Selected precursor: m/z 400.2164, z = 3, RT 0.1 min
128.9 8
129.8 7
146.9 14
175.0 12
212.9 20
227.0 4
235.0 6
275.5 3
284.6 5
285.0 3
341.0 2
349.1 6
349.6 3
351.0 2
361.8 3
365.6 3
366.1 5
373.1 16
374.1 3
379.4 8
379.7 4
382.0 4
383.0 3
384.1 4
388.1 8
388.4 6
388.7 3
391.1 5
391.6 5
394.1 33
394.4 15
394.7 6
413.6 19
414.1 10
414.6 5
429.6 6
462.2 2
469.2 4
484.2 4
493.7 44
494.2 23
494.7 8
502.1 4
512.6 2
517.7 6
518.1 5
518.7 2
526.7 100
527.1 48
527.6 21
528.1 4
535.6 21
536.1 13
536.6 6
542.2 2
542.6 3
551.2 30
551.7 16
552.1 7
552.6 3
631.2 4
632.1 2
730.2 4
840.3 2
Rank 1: none found

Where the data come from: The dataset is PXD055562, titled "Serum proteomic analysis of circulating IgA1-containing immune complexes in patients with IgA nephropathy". Species sampled: Homo sapiens. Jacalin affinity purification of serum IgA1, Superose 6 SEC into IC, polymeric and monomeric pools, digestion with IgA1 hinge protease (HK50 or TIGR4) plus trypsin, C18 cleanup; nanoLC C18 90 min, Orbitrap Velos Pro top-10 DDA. The peptides come from proteins digested with trypsin. Mass spectrometer: LTQ Orbitrap Velos. Fragmentation method: CID. Fragment tolerance: 0.5 m/z.